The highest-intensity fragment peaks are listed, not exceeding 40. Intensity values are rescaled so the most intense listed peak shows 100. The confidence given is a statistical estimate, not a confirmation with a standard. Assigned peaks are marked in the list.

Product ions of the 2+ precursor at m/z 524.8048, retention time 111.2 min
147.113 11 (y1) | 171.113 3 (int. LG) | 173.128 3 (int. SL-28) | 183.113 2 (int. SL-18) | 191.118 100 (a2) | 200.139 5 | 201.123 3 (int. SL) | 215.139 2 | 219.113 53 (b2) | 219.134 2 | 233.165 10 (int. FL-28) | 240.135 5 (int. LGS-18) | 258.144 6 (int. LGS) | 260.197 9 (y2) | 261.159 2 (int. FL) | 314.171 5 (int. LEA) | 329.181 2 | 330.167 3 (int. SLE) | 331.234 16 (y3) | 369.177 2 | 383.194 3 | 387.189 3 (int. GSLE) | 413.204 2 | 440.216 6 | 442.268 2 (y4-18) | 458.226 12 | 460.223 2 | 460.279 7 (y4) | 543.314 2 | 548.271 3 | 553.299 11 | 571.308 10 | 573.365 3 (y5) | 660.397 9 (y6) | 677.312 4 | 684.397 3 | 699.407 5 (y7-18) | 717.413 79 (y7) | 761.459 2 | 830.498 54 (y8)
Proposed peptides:
  AFLGSLEALK: 99%
Mods: none; Formula: C49H81N11O14; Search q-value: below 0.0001; Precursor neutral mass: 1047.595 Da

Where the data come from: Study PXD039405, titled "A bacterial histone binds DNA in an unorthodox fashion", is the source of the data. The sample: organism: Bdellovibrio bacteriovorus; material: cells; extract: whole cell extract; method: Q Exactive, HCD, 120 min gradient. The peptides result from digestion with trypsin. Peptides were fragmented with HCD.